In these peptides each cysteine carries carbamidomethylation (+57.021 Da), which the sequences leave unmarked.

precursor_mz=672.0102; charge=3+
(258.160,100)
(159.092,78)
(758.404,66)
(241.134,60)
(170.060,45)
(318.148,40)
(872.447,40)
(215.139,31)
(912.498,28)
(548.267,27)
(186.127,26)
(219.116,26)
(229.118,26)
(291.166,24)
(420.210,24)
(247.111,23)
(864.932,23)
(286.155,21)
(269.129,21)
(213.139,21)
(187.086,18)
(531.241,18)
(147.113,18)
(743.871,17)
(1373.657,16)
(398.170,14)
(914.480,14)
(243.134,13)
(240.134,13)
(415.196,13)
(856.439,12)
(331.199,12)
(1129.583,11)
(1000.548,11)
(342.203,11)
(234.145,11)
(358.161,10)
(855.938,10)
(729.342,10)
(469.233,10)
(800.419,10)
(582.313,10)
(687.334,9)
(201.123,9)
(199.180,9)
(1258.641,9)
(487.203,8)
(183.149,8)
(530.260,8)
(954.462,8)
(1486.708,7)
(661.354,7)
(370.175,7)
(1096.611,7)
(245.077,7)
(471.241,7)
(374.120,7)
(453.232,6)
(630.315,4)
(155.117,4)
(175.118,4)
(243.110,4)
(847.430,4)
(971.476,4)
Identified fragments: 147.113 is y1 | 234.145 is y2 | 291.166 is y3 | 420.210 is y4 | 548.267 is y5 | 661.354 is y6 | 758.404 is y7 | 872.447 is y8 | 1000.548 is y9 | 1129.583 is y10 | 1258.641 is y11 | 1373.657 is y12 | 687.334 is y12(2+) | 743.871 is y13(2+) | 800.419 is y14(2+) | 864.932 is y15(2+) | 914.480 is y16(2+) | 286.155 is b2 | 415.196 is b3 | 530.260 is y5-H2O | 531.241 is y5-NH3 | 855.938 is y15-H2O(2+) | 258.160 is a2 | 201.123 is internal VE-CO | 215.139 is internal EI-CO | 229.118 is internal VE | 243.134 is internal EI | 245.077 is internal DE | 342.203 is internal VEI | 358.161 is internal LDE | 374.120 is internal DEE | 487.203 is internal LDEE | 159.092 is imm W | 856.439 is y15-H2O(2+) isotope
Proposed peptide: WVEILDEEKNPIQEGSK 99%
Modifications: none
Molecular formula: C89H140N22O31
Calculated mass: 2013.0055 Da
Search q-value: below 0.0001
Source protein: Phospholipase D (GLYMA_08G211700, A0A0R0IQ92)
Observed mass: 2013.009 Da
Stretches of unproven order: none

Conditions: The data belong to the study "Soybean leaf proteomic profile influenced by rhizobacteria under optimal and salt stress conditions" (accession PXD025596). The sample material stems from Glycine max. Sample details: material: leaf; setting: growth chamber, vermiculite; time: 28 days after planting. Protein digestion was performed with trypsin. Source instrument: Q Exactive HF.